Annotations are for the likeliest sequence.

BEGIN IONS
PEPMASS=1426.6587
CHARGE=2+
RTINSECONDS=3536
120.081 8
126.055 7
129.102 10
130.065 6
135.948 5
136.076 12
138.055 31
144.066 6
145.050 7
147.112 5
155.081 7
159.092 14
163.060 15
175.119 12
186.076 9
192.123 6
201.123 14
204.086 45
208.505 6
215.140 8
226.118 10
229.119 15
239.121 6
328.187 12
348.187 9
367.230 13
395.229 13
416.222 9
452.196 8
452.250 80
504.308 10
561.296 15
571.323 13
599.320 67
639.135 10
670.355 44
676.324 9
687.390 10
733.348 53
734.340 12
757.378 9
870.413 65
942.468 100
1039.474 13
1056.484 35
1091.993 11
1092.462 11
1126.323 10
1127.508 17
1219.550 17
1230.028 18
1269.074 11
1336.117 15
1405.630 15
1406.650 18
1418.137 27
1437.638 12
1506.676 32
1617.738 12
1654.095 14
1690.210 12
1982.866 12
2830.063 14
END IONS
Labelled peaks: 147.112 [y1 +K], 348.187 [y3 +SN], 561.296 [y5 +VN], 676.324 [y6 +D], 733.348 [y7 +G], 870.413 [y8 +H], 1056.484 [y9 +W], 1219.550 [y10 +Y], 1405.630 [y11 +W], 1506.676 [y12 +T], 1091.993 [y18^2], 1127.508 [y19^2 +A], 395.229 [b4], 452.250 [b5 +G], 599.320 [b6 +F], 670.355 [b7 +A], 942.468 [b10 +SNA], 129.102 [y1-H2O], 571.323 [a6], 1418.137 [p-NH3^2], 120.081 [imm F], 136.076 [imm Y], 159.092 [imm W]
Possible sequences:
  [-17.0265]-QLGLGFASNAFQETWYWHGDVNSNK (prob. 99%)
Modified residues: cyclisation to pyroglutamate on the N-terminus | Calculated monoisotopic mass: 2851.2990 Da | Source protein: Lysyl oxidase homolog 2 (LOXL2, Q9Y4K0) | Stretches of unproven order: Q1-L4, S8-A10, F11-E13, V21-N22, S23-N24

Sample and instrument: In terms of species, the sample is from Homo sapiens. Proteolysis: trypsin. Fragmentation used: HCD.